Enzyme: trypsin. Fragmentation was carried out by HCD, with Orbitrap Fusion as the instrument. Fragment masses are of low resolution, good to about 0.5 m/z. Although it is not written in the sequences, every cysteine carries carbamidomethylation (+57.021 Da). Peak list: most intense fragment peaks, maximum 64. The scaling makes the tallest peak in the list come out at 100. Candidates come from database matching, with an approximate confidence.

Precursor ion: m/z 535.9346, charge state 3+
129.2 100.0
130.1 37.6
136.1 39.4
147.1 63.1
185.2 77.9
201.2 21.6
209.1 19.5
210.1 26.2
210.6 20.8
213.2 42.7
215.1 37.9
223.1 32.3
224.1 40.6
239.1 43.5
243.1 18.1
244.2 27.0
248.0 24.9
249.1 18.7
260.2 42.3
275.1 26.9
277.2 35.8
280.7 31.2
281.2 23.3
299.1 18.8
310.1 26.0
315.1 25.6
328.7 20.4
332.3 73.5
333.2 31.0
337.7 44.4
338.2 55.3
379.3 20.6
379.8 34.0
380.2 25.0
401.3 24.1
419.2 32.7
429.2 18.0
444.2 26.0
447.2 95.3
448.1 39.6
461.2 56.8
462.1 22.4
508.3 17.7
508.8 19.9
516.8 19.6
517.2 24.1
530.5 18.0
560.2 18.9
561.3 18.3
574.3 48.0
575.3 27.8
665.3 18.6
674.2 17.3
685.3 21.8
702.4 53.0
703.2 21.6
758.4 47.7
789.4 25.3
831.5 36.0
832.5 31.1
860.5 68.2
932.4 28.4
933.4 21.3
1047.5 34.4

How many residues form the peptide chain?
A total of 15 residues.

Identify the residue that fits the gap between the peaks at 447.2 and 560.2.
The gap equals 113.0 and corresponds to leucine or isoleucine (L/I), which has a residue mass of 113.1.

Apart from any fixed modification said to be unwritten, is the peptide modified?
No, none to report.

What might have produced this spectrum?
HTAHLNTEQIEGGAK - 0.99

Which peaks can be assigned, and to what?
129.2: y1-H2O; 147.1: y1; 201.2: y2-NH3; 224.1: b4++; 239.1: b2; 275.1: y3; 280.7: b5++; 310.1: b3; 332.3: y4; 337.7: b6++; 379.3: b7-H2O++; 429.2: b4-H2O; 447.2: b4; 448.1: b4 iso1; 461.2: y5; 462.1: y5 iso1; 517.2: b9++; 560.2: b5; 574.3: y6; 702.4: y7; 703.2: y7 iso1; 831.5: y8; 932.4: y9; 933.4: y9 iso1